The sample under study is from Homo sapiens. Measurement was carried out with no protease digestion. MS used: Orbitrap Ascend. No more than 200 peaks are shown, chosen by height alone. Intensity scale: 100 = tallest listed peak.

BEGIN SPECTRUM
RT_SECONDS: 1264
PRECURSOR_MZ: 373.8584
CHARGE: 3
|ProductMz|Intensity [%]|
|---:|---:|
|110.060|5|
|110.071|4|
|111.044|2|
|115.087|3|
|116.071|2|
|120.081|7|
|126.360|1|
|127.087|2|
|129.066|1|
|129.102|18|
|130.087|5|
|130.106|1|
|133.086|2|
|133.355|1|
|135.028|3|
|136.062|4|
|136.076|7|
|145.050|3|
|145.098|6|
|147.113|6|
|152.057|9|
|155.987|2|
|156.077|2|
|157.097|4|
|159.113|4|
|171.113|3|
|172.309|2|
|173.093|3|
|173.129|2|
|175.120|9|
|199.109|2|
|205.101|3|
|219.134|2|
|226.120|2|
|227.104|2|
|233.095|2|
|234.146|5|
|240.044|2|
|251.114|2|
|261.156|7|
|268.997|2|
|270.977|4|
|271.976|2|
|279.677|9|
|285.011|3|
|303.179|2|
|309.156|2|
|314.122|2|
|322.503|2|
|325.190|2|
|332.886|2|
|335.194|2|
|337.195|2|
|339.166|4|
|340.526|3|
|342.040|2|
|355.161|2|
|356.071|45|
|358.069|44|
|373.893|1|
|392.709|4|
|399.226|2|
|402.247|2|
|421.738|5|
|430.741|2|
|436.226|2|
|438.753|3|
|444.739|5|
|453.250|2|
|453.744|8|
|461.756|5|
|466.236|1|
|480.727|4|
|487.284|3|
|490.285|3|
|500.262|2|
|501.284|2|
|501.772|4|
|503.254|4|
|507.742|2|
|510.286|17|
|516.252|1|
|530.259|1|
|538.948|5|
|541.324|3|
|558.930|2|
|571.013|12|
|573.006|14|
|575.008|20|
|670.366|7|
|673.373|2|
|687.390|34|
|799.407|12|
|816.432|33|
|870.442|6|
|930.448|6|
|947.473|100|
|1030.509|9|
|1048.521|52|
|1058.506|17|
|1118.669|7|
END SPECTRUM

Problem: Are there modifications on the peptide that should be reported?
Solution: No modifications to list.

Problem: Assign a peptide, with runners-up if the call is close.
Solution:
#1 ATMEERVQR (0.99)

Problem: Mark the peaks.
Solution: [(145.098, "a2"), (173.093, "b2"), (175.120, "y1"), (205.101, "int TM-28"), (233.095, "int TM"), (279.677, "y4^2"), (303.179, "y2"), (335.194, "y5-18^2"), (402.247, "y3"), (516.252, "y8-17^2"), (541.324, "y4-17"), (670.366, "y5-17"), (687.390, "y5"), (799.407, "y6-17"), (816.432, "y6"), (930.448, "y7-17"), (947.473, "y7"), (1030.509, "y8-18"), (1048.521, "y8")]

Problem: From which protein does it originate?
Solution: Nucleosome-remodeling factor subunit BPTF (BPTF, Q12830), residues 2975 to 2983.

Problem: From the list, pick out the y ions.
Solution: y1, y2, y3, y4, y5, y6, y7 and y8.

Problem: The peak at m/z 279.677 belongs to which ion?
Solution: m/z 279.677 is identified as y4^2, representing the last 4 residues (RVQR), charge 2+.

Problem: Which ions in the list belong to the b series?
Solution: b2.